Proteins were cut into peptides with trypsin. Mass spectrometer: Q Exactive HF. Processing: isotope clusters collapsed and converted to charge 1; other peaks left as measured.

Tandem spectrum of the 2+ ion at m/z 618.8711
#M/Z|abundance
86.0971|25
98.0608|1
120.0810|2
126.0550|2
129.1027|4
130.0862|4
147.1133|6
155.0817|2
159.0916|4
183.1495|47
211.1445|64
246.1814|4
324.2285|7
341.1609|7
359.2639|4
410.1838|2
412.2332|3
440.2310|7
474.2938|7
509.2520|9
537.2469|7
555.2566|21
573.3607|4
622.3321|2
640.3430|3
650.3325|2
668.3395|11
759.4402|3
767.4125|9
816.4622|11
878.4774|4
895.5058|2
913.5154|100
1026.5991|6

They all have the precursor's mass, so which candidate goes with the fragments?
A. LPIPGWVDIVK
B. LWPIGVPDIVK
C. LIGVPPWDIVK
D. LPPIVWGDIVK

Option: A; peptide: LPIPGWVDIVK. b and y ions with a match: 12 for A, 5 for B, 5 for C and 8 for D.

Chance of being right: 99%
Annotation:
147.1133,y1
246.1814,y2
359.2639,y3
474.2938,y4
573.3607,y5
759.4402,y6
816.4622,y7
913.5154,y8
1026.5991,y9
211.1445,b2
324.2285,b3
878.4774,b8
129.1027,y1-H2O
130.0862,y1-NH3
895.5058,y8-H2O
183.1495,a2
155.0817,internal PG
341.1609,internal PGW
440.2310,internal PGWV
555.2566,internal PGWVD
668.3395,internal PGWVDI
86.0971,imm. L/I
159.0916,imm. W